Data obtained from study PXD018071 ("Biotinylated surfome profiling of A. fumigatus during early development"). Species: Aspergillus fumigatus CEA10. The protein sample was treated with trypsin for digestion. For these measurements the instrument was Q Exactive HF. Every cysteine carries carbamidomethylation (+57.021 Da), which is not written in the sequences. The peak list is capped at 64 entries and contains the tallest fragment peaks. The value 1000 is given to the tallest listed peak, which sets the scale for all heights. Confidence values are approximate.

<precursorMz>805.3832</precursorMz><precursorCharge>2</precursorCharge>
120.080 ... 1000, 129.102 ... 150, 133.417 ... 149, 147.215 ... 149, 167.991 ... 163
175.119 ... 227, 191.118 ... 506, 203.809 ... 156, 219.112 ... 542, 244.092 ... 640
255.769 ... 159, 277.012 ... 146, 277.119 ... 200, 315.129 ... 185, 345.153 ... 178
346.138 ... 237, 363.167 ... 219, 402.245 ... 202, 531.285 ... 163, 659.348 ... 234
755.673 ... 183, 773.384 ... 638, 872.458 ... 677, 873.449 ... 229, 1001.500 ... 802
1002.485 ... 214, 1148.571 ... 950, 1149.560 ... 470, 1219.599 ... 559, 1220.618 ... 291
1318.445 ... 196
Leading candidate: GDAFAFEVNQEVQR
Confidence in the match: 99%
Modifications: none; Elemental formula: C70H104N20O24; Theoretical neutral mass: 1608.7532 Da; Precursor mass error: -0.9 ppm; Bonds covered: 10 of 13; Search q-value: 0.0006; Source protein: Uncharacterized protein (KXV57_006215, A0A229W892); Protein positions: 668-681; Protein's organism: Aspergillus fumigatus; Neutral mass: 1608.752 Da; Order taken from the database: G1-A3, V12-Q13
Peak assignments:
175.119: y1
402.245: y3
531.285: y4
659.348: y5
773.384: y6
872.458: y7
1001.500: y8
1148.571: y9
1219.599: y10
244.092: b3
191.118: int. AF-CO
219.112: int. AF
277.119: int. FE
120.080: F immonium